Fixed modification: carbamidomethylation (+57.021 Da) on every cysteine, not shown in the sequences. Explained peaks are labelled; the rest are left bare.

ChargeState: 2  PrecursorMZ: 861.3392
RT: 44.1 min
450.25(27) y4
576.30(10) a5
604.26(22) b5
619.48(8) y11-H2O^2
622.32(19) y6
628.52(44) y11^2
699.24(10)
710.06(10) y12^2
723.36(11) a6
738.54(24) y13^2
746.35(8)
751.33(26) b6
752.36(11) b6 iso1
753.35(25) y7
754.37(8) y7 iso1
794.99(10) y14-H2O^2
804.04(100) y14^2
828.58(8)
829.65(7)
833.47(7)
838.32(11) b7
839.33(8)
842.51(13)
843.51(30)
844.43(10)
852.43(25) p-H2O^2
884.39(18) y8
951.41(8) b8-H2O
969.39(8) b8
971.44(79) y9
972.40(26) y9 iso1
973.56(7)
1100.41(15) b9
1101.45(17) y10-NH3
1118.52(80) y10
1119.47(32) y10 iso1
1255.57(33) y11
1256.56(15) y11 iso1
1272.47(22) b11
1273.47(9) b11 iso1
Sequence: DMGYHFSMMGDSTSR
Conf.: 99%
Lower-ranked matches: none in contention
Modified residues: none; Molecular formula: C70H104N20O25S3; Calculated mass: 1720.6644 Da; Explained intensity: 87%; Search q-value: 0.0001; Protein: H(+)-transporting two-sector ATPase (CHLRE_10g461050v5, A8I164); Residues: 333-347; Taxon: Chlamydomonas reinhardtii; Measured neutral mass: 1720.664 Da

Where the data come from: Sample origin: Chlamydomonas reinhardtii. Sample details: run type: fraction series; material: whole cells; fraction: 50. Digestion of the proteins employed trypsin. Fragment ions were generated by CID. Fragment tolerance: 0.5 m/z.